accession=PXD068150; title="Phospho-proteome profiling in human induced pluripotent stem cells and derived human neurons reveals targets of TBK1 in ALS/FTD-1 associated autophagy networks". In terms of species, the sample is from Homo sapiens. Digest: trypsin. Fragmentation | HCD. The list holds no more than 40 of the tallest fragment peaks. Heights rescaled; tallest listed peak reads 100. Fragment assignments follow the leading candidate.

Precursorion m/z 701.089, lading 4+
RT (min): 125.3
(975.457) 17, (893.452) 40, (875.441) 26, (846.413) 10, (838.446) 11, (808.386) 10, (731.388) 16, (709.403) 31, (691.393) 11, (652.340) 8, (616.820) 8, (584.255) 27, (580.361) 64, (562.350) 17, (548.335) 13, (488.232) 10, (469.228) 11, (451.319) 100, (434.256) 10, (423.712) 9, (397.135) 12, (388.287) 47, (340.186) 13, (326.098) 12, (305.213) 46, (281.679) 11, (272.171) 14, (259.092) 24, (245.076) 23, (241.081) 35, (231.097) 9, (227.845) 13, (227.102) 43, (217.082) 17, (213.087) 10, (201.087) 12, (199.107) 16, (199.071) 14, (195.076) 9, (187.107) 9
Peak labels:
ion	m/z
b2-H2O	199.071
int PE-CO	199.107
b2	217.082
int PE	227.102
int EE-CO	231.097
int EE-H2O	241.081
int ED	245.076
int EE	259.092
y2-H2O++	281.679
tag ion	305.213
int PEI	340.186
y1	451.319
int PEIE	469.228
int DK(+304.21)	548.335
y2-H2O	562.350
y2	580.361
int PEIED	584.255
b8++	616.820
y3-H2O	691.393
y3	709.403
b12-NH3++	808.386
y4	838.446
b5-H2O	875.441
b5	893.452
Candidates, best first:
* ESEDK(+304.21)PEIEDVGSDEEEEK(+304.21) (prob. 90%)
Mods: a TMTpro tag on K5 and a TMTpro tag on K19; Calculated mass: 2800.3271 Da; Share of listed intensity explained: 74%; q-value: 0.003; From protein: Heat shock protein HSP 90-alpha (HSP90AA1, P07900); Residues: 251-269; Organism: Homo sapiens